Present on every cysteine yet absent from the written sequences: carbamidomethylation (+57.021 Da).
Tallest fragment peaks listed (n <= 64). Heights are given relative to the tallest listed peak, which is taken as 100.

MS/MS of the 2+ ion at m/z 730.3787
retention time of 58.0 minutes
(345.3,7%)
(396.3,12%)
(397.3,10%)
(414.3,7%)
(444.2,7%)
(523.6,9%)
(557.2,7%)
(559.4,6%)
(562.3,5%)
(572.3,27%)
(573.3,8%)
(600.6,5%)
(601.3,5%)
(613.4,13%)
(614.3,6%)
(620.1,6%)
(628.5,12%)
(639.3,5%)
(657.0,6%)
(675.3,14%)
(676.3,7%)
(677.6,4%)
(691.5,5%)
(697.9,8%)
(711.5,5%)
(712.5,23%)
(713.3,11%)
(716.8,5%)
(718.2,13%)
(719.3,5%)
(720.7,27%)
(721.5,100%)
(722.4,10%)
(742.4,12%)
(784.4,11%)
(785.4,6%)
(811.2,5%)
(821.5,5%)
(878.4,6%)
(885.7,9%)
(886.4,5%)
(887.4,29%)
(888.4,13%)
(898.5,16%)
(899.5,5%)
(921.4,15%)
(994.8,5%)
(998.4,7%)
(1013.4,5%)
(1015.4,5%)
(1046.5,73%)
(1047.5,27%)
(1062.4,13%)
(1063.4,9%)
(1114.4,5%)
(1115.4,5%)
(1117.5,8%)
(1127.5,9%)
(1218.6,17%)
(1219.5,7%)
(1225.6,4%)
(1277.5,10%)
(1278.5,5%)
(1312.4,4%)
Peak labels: {"613.4": "y5", "742.4": "y6 +E", "898.5": "y8 +GV", "1013.4": "y9 +D", "1127.5": "y10 +N", "628.5": "y11²⁺ +K", "657.0": "y12²⁺ +G", "562.3": "b5", "718.2": "b7 +GV", "601.3": "b6-H2O", "721.5": "prec-H2O²⁺", "614.3": "y5 13C", "719.3": "b7 13C", "899.5": "y8 13C"}
Likeliest peptide: FGKNDGVEPLEVR (prob. 99%)
Error: -2.6 ppm | Backbone bonds with an ion: 7 of 12 | Neutral mass: 1458.743 Da | Order not fixed by the main ion series: G6-V7, P9-R13

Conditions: The sample was prepared from Magallana gigas. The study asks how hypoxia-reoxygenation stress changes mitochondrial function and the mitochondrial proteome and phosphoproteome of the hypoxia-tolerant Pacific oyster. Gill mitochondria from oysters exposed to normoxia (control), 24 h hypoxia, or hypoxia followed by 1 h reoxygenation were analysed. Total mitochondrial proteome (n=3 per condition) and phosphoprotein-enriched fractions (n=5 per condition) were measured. Sample conditions: material: gill mitochondria; extract: phosphoprotein-enriched mitochondrial proteins. Protein cleavage by trypsin. Tandem mass spectra were obtained by CID. Fragments were measured at unit resolution, so match them within 0.5 m/z.